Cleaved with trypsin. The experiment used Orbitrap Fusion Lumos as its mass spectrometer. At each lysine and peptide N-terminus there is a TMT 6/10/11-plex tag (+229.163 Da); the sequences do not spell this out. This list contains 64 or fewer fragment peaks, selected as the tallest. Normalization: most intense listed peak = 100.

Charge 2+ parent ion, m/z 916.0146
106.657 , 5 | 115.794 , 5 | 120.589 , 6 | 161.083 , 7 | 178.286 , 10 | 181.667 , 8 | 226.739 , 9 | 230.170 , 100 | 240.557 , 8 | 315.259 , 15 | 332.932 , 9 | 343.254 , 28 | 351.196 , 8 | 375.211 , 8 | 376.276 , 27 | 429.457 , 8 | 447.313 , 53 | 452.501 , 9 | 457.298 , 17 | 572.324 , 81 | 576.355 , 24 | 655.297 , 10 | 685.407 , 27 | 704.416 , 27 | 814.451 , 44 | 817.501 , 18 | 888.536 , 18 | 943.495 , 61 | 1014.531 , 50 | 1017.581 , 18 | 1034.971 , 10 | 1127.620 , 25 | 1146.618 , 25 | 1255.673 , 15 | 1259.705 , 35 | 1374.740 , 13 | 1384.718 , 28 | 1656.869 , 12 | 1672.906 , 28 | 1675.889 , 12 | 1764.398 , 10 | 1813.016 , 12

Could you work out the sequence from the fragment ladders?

In neutral form, the 2+ precursor at m/z 916.0146 has a mass of 1830.015 Da.

y-ion ladder, read starting at the C-terminus, from H2O plus a proton (19.018):
y1 376.276: +357.258 = K(+229.16)
y2 447.313: +71.037 = A
y3 576.355: +129.042 = maybe E
y4 704.416: +128.061 = Q
y5 817.501: +113.085 = L/I
y6 888.536: +71.035 = A
y7 1017.581: +129.045 = E
y8 1146.618: +129.037 = E
y9 1259.705: +113.087 = L/I
y10 1374.740: +115.035 = D
Subtract the last y ion from the whole peptide (MH+): 456.28 = a gap, perhaps A + R, or L/I + N, or Q + V, after taking off the terminal +229.16

b-ion ladder, read starting at the N-terminus, from a single proton (1.007):
b1 343.254: +342.247 = L/I with the terminal +229.16
b2 457.298: +114.044 = N
b3 572.324: +115.026 = D
b4 685.407: +113.083 = L/I
b5 814.451: +129.044 = E
b6 943.495: +129.044 = E
b7 1014.531: +71.036 = A
b8 1127.620: +113.089 = L/I
b9 1255.673: +128.053 = Q
b10 1384.718: +129.045 = maybe E
Step from the last b ion to MH+ less water: 428.29 = a gap, perhaps A + K(+229.16)

Result: LNDLEEALQ<129.045>AK, incomplete where a mass is shown. Any L could be I.

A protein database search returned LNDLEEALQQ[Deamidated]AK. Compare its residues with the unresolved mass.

Q[Deamidated] accounts for the 129.045 gap (calc. 129.043).
The peptide's calculated mass is 1830.014 Da.

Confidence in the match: very strong
Interpreted peaks:
m/z 376.276: y1
m/z 447.313: y2
m/z 576.355: y3
m/z 704.416: y4
m/z 817.501: y5
m/z 888.536: y6
m/z 1017.581: y7
m/z 1146.618: y8
m/z 1259.705: y9
m/z 1374.740: y10
m/z 343.254: b1
m/z 457.298: b2
m/z 572.324: b3
m/z 685.407: b4
m/z 814.451: b5
m/z 943.495: b6
m/z 1014.531: b7
m/z 1127.620: b8
m/z 1255.673: b9
m/z 1384.718: b10
m/z 315.259: a1
m/z 230.170: whole tag